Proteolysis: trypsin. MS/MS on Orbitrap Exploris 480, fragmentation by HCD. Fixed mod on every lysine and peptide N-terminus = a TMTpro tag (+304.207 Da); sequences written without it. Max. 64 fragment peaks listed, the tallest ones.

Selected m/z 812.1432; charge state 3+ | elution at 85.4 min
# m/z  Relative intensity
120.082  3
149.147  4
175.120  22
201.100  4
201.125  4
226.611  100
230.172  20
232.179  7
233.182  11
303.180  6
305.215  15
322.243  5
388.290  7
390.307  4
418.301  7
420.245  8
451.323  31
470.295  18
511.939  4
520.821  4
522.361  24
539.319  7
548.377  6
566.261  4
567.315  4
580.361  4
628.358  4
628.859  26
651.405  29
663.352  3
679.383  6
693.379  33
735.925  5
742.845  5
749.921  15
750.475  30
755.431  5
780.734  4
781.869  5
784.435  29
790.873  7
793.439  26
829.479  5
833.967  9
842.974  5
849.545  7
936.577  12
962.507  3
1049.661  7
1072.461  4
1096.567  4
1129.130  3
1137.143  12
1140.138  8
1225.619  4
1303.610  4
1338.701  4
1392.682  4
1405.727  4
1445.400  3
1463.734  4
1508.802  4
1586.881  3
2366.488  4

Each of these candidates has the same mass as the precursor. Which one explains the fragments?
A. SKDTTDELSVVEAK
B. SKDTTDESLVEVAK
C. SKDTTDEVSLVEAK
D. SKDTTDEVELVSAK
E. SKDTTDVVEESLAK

SKDTTDELSVVEAK, labeled A. Matched b and y ions: 14 for A, 11 for B, 10 for C, 7 for D and 5 for E.

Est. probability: 0.99
Peak labels: 451.323 = y1, 522.361 = y2, 651.405 = y3, 750.475 = y4, 849.545 = y5, 936.577 = y6, 1049.661 = y7, 470.295 = b3++, 520.821 = b4++, 628.859 = b6++, 693.379 = b7++, 749.921 = b8++, 793.439 = b9++, 842.974 = b10++, 784.435 = b9-H2O++, 833.967 = b10-H2O++, 201.125 = int LS, 305.215 = tag ion